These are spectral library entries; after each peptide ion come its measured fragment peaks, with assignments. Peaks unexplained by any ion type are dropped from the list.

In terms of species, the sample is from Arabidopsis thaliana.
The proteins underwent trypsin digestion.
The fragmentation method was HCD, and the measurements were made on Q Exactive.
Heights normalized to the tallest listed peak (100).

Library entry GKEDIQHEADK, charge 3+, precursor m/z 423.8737
[101.071, 6] (imm Q)
[101.108, 2] (imm K)
[102.055, 6] (imm E)
[110.072, 18] (imm H)
[129.102, 100] (y1-H2O+)
[130.086, 17] (y1-NH3+)
[147.113, 19] (y1+)
[169.097, 7] (b2-NH3+)
[186.124, 18] (b2+)
[262.140, 6] (y2+)
[297.156, 2] (b3-H2O+)
[300.142, 4] (y5++)
[315.166, 5] (b3+)
[333.177, 6] (y3+)
[355.167, 2] (y6-H2O++)
[355.659, 4] (y6-NH3++)
[395.167, 2] (QHE internal)
[404.865, 5] (y10+++)
[418.202, 2] (p-NH3+++)
[420.714, 6] (y7++)
[430.194, 5] (b4+)
[444.210, 4] (y4-H2O+)
[453.172, 4] (HEAD internal)
[462.220, 9] (y4+)
[469.223, 4] (b8++)
[478.226, 8] (y8++)
[533.743, 13] (y9-H2O++)
[542.750, 9] (y9++)
[562.250, 2] (b10++)
[599.276, 12] (y5+)
[710.309, 2] (y6-NH3+)
[727.335, 2] (y6+)
Match probability: 99%

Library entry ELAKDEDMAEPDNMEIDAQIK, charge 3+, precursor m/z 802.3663
[185.092, 13] (PD-CO internal)
[200.102, 3] (AQ internal)
[200.139, 10] (AK internal)
[201.086, 19] (AE internal)
[213.087, 35] (PD internal)
[215.139, 28] (a2+)
[225.123, 3] (b2-H2O+)
[243.133, 14] (b2+)
[244.131, 4] (KD internal)
[260.196, 14] (y2+)
[315.129, 6] (DAQ internal)
[327.130, 48] (PDN internal)
[360.102, 5] (DED internal)
[388.256, 10] (y3+)
[428.213, 9] (IDAQ internal)
[458.171, 16] (PDNM internal)
[459.293, 41] (y4+)
[466.707, 5] (b8++)
[502.221, 4] (b9++)
[539.281, 15] (b5-H2O+)
[557.287, 12] (b5+)
[574.318, 55] (y5+)
[587.209, 24] (PDNME internal)
[628.301, 5] (y11-H2O++)
[628.799, 24] (y11-NH3++)
[637.309, 100] (y11++)
[668.327, 5] (b6-H2O+)
[686.337, 5] (b6+)
[687.405, 61] (y6+)
[700.300, 4] (PDNMEI internal)
[783.354, 29] (b7-H2O+)
[798.436, 12] (y7-H2O+)
[816.447, 79] (y7+)
[914.390, 16] (b8-H2O+)
[932.401, 24] (b8+)
[947.488, 34] (y8+)
[985.436, 21] (b9-H2O+)
[1003.438, 31] (b9+)
[1044.509, 5] (y9-NH3+)
[1061.530, 38] (y9+)
[1114.466, 24] (b10-H2O+)
[1132.482, 58] (b10+)
[1176.557, 36] (y10+)
[1256.582, 11] (y11-NH3+)
[1273.608, 100] (y11+)
[1385.638, 4] (y12-NH3+)
[1402.642, 5] (y12+)
Match probability: 99%

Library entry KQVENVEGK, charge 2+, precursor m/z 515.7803
[72.082, 4] (imm V)
[84.045, 3] (imm E-H2O)
[84.081, 80] (imm K-NH3)
[101.108, 12] (a1+)
[102.055, 12] (imm E)
[129.102, 100] (y1-H2O+)
[130.086, 6] (y1-NH3+)
[147.113, 15] (y1+)
[186.124, 13] (y2-H2O+)
[200.140, 6] (QV-CO internal)
[204.134, 45] (y2+)
[228.134, 3] (QV internal)
[239.149, 9] (b2-H2O+)
[240.134, 14] (b2-NH3+)
[244.092, 3] (EN internal)
[315.167, 12] (y3-H2O+)
[333.177, 12] (y3+)
[343.160, 5] (VEN internal)
[442.727, 4] (b8++)
[506.776, 24] (p-H2O++)
[507.270, 36] (p-NH3++)
[546.287, 4] (y5+)
[599.317, 4] (b5+)
[675.329, 13] (y6+)
[774.404, 33] (y7+)
[827.423, 5] (b7+)
[884.438, 4] (b8+)
[885.426, 17] (y8-NH3+)
[902.453, 17] (y8+)
Match probability: 99%

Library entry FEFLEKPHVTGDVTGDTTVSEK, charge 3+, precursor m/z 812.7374
[233.164, 14] (FL-CO internal)
[235.118, 10] (PH internal)
[243.133, 3] (LE internal)
[249.123, 82] (a2+)
[258.144, 9] (y2-H2O+)
[261.158, 14] (FL internal)
[274.103, 6] (TGD internal)
[276.154, 2] (y2+)
[277.118, 100] (b2+)
[345.176, 3] (y3-H2O+)
[363.186, 25] (y3+)
[373.170, 3] (VTGD internal)
[390.203, 11] (EFL internal)
[424.186, 31] (b3+)
[462.258, 3] (y4+)
[492.254, 4] (EKPH internal)
[509.273, 4] (a4+)
[514.764, 7] (b8++)
[518.298, 3] (FLEK internal)
[537.270, 7] (b4+)
[555.287, 3] (b9-H2O++)
[563.296, 11] (y5+)
[607.285, 3] (PHVTGD internal)
[614.820, 3] (b10++)
[664.354, 17] (y6+)
[666.315, 3] (b5+)
[700.845, 24] (b12++)
[720.700, 8] (y20+++)
[750.376, 8] (b13++)
[773.370, 3] (y15++)
[779.374, 6] (y7+)
[807.074, 3] (p-NH3+++)
[821.894, 22] (y16++)
[836.398, 33] (y8+)
[876.938, 3] (y17-H2O++)
[878.422, 3] (b16-NH3++)
[885.942, 12] (y17++)
[937.444, 53] (y9+)
[941.462, 9] (y18-H2O++)
[950.469, 21] (y18++)
[979.461, 4] (b18-NH3++)
[998.501, 2] (y19-NH3++)
[1007.013, 17] (y19++)
[1028.518, 11] (b8+)
[1036.514, 17] (y10+)
[1071.534, 7] (y20-H2O++)
[1080.542, 44] (y20++)
[1109.576, 20] (b9-H2O+)
[1127.572, 4] (b9+)
[1136.058, 3] (y21-H2O++)
[1145.071, 3] (y21++)
[1151.544, 10] (y11+)
[1208.584, 31] (y12+)
[1309.614, 49] (y13+)
[1408.701, 5] (y14+)
[1642.793, 17] (y16+)
Match probability: 99%